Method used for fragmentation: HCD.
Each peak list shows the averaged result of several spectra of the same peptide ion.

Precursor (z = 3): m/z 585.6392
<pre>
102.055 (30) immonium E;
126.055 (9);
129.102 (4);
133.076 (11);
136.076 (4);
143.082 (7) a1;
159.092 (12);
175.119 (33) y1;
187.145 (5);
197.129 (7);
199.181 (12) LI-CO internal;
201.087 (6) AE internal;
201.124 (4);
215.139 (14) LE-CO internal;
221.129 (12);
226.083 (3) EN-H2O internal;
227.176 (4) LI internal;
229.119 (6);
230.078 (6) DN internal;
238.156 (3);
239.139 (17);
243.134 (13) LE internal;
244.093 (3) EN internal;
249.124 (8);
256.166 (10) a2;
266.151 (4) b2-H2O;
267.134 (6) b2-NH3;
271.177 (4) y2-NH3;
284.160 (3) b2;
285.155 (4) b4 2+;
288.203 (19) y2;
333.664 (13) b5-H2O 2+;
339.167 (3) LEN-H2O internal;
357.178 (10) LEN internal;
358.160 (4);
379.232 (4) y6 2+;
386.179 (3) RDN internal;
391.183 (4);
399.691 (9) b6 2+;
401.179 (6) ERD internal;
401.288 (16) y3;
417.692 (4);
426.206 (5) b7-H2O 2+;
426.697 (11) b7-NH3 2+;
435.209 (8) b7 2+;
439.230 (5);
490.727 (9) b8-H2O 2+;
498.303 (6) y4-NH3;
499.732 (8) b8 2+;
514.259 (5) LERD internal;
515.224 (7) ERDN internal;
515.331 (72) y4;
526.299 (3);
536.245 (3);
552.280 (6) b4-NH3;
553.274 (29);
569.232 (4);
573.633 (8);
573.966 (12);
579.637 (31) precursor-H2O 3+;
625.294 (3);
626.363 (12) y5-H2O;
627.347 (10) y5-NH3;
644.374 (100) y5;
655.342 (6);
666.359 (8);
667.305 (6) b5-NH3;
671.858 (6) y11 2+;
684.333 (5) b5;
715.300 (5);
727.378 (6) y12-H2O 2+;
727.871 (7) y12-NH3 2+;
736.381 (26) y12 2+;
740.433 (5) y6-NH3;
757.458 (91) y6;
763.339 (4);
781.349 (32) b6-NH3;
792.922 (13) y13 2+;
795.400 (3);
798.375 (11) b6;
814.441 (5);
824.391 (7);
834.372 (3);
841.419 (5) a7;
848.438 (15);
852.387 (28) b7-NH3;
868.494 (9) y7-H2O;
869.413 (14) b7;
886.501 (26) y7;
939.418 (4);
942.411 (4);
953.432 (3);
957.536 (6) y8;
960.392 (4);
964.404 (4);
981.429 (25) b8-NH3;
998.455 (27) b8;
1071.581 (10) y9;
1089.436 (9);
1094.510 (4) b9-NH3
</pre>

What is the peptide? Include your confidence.
[Acetyl]-QLERDNAELENLIR - secure, 99%

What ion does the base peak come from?
m/z 644.374 represents y5, namely the last 5 residues (ENLIR), charge 1+.

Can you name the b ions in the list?
b2, b4, b5, b6, b7 and b8.